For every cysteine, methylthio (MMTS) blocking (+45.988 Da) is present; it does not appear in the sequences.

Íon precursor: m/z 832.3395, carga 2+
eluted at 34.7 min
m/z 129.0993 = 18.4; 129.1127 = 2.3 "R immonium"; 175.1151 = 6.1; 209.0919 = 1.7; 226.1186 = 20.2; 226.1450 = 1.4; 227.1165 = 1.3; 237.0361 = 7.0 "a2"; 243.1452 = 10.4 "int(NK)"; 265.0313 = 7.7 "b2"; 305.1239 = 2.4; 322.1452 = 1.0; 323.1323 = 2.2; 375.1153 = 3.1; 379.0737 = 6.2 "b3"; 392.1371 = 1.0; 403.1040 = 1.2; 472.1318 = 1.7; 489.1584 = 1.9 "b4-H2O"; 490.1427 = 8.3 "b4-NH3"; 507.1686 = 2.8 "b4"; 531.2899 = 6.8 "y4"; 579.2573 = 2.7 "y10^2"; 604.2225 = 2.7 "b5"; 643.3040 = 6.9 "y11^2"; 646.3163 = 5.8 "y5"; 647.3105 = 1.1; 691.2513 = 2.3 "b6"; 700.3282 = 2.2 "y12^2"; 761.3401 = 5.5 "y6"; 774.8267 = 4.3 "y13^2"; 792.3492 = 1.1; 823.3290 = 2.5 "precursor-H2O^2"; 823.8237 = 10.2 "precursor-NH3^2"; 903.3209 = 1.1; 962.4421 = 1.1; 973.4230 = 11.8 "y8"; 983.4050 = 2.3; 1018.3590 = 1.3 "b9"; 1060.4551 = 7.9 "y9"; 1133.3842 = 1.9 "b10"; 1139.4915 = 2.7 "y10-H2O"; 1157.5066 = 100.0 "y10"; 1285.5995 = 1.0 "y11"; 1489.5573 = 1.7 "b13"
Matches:
1. DCNKPSPDDDIQDR	0.99
Modified residues: only the fixed ones
Elemental formula: C64H102N20O28S2
Explained intensity: 77%
Cleavages seen: 10 of 13
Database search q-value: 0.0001
Organism: Rattus norvegicus
Neutral mass: 1662.664 Da

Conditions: Source organism: Rattus norvegicus. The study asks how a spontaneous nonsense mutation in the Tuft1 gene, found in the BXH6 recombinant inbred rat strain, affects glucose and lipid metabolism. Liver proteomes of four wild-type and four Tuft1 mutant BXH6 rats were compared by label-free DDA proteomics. The sample: strain: BXH6 recombinant inbred; material: liver; genotype: Tuft1 nonsense mutant. Cleaved with trypsin. MS2 spectra: HCD, acquired on Orbitrap Exploris 480.